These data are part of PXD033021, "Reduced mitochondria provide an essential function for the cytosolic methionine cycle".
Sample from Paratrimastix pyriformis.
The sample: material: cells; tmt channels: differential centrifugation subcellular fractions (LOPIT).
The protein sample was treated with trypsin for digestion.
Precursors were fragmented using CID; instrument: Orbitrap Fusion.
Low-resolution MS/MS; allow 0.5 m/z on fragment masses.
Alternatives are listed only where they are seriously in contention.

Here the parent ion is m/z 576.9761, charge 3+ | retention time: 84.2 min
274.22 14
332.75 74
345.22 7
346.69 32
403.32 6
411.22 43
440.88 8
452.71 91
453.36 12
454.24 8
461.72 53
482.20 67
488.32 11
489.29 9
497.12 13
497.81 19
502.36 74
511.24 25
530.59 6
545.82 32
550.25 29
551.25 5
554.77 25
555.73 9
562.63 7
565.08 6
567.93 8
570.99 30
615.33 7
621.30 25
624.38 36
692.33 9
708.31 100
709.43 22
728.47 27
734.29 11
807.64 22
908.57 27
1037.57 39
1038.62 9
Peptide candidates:
1. [TMT6plex]-DHPIETVSAFEVR, high, 99%
PTMs: a TMT 6/10/11-plex tag on the N-terminus; Elemental formula: C74[13C]4H122N19[15N]O24; Calculated monoisotopic mass: 1727.9045 Da; Precursor mass error: +1.1 ppm; Bonds covered: 10 of 12; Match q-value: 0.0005; From protein: Dolichyl-diphosphooligosaccharide--protein glycosyltransferase subunit 1 (PAPYR_1777, A0ABQ8UTC9); Residues: 116-128; Neutral mass: 1727.906 Da; Specificity: one end was not made by the enzyme; Order not fixed by the main ion series: P3-I4, V12-R13
Labelled peaks: {"274.22": "y2", "345.22": "b1", "346.69": "b4^2+", "403.32": "y3", "411.22": "b5^2+", "452.71": "b6-H2O^2+", "461.72": "b6^2+", "482.20": "b2", "502.36": "b7-H2O^2+", "511.24": "b7^2+", "545.82": "b8-H2O^2+", "550.25": "y4", "554.77": "b8^2+", "570.99": "prec-H2O^3+", "615.33": "y11-H2O^2+", "621.30": "y5", "624.38": "y11^2+", "692.33": "b4", "708.31": "y6", "709.43": "y6 isotope", "728.47": "b11^2+", "908.57": "y8", "1037.57": "y9", "1038.62": "y9 isotope"}